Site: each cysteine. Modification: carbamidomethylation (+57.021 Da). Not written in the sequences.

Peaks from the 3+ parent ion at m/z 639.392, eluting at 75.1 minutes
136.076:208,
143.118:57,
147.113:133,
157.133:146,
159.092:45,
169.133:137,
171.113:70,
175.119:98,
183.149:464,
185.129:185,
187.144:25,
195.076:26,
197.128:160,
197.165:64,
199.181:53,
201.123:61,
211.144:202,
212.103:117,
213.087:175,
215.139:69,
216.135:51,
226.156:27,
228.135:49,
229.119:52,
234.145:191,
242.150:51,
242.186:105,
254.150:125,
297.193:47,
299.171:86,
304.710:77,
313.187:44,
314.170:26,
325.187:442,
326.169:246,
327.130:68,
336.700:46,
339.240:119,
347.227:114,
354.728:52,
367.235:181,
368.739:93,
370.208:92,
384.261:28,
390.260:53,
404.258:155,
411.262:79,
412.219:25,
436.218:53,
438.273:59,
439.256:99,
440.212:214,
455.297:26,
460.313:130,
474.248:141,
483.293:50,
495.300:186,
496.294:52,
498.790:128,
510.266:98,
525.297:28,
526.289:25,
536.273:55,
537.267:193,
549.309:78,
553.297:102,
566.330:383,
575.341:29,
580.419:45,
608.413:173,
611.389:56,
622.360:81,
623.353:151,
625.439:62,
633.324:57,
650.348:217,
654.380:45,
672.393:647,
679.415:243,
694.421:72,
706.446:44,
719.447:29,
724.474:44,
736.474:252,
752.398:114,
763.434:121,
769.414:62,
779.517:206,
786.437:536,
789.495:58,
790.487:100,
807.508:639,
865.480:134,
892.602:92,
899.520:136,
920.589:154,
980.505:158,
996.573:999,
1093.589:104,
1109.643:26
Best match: KIPVGLQALPINPDIISK (prob. 99%)
Modifications: none
Bond coverage: 14 of 17
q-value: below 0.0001
Organism: Dreissena polymorpha
Neutral mass: 1915.154 Da
Marked peaks:
- internal-GL-28, 143.118
- y1, 147.113
- internal-AL-28, 157.133
- internal-PV-28, 169.133
- internal-GL, 171.113
- internal-AL, 185.129
- internal-PV, 197.128
- internal-IS, 201.123
- b4-17^2, 211.144
- internal-NP, 212.103
- internal-PD, 213.087
- y2-18, 216.135
- internal-IN, 228.135
- internal-DI, 229.119
- y2, 234.145
- internal-LQ, 242.150
- b2, 242.186
- internal-PVG, 254.150
- internal-GLQ, 299.171
- b6^2, 304.710
- internal-LQA, 313.187
- internal-PIN, 325.187
- internal-PDI, 326.169
- internal-NPD, 327.130
- y6^2, 336.700
- b3, 339.240
- y3, 347.227
- internal-IPVG, 367.235
- b7^2, 368.739
- internal-GLQA, 370.208
- b8^2, 404.258
- internal-LPIN, 438.273
- internal-PDII, 439.256
- internal-INPD, 440.212
- y4, 460.313
- y9^2, 498.790
- internal-PDIIS, 526.289
- internal-PINPD, 537.267
- internal-PVGLQA, 566.330
- y5, 575.341
- a6, 580.419
- b6, 608.413
- internal-PINPDI, 650.348
- y6-18, 654.380
- y6, 672.393
- b7-17, 719.447
- b7, 736.474
- y7-17, 769.414
- a8, 779.517
- y7, 786.437
- b8-18, 789.495
- b8-17, 790.487
- b8, 807.508
- a9, 892.602
- y8, 899.520
- b9, 920.589
- y9, 996.573

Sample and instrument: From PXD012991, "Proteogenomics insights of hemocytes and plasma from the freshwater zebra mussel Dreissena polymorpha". Source species: Dreissena polymorpha. The proteins had been digested by trypsin. The peptides were measured on Q Exactive.